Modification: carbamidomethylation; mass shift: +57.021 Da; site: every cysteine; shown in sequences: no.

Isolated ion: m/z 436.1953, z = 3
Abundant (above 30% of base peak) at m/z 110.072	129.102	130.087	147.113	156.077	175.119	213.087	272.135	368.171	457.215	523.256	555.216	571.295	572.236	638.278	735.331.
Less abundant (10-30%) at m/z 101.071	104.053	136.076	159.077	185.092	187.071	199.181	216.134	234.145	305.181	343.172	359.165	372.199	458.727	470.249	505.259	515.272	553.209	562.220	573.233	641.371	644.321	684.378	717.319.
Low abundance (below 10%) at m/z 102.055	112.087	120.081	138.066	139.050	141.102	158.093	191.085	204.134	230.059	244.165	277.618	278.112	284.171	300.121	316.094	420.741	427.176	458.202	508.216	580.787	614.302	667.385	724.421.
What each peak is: 147.11 (y1+), 234.15 (y2+), 305.18 (y3+), 523.26 (y5+), 638.28 (y6+), 735.33 (y7+), 368.17 (y7++), 272.14 (b2+), 343.17 (b3+), 457.22 (b4+), 572.24 (b5+), 129.10 (y1-H2O+), 130.09 (y1-NH3+), 216.13 (y2-H2O+), 717.32 (y7-H2O+), 359.17 (y7-H2O++), 555.22 (b5-NH3+), 277.62 (b5-H2O++), 278.11 (b5-NH3++), 427.18 (b8-H2O++), 159.08 (int(AS)), 185.09 (int(DP-CO)), 187.07 (int(DA)), 213.09 (int(DP)), 300.12 (int(PDS)), 104.05 (imm M), 112.09 (imm R-NH3)
Possible sequences:
  RDANDPDSMASK [99%]
Modified residues: none | Calculated monoisotopic mass: 1305.5619 Da | Precursor mass error: +1.6 ppm | Intensity explained: 59% | Bond coverage: 9 of 11 | Precursor neutral mass: 1305.564 Da | Order taken from the database: R1-D2, S8-M9

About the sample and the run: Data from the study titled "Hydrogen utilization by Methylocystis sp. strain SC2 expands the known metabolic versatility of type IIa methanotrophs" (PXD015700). The sample under study is from Methylocystis hydrogenophila. The study tests whether the type IIa methanotroph Methylocystis sp. strain SC2 can use hydrogen together with methane to raise biomass and protein yield. Cultures were grown at different CH4/O2 ratios with or without added H2, and their proteomes were compared by label-free proteomics. Experimental condition: strain: SC2; material: cells. The proteins were cleaved with trypsin. The experiment used Q Exactive as its mass spectrometer.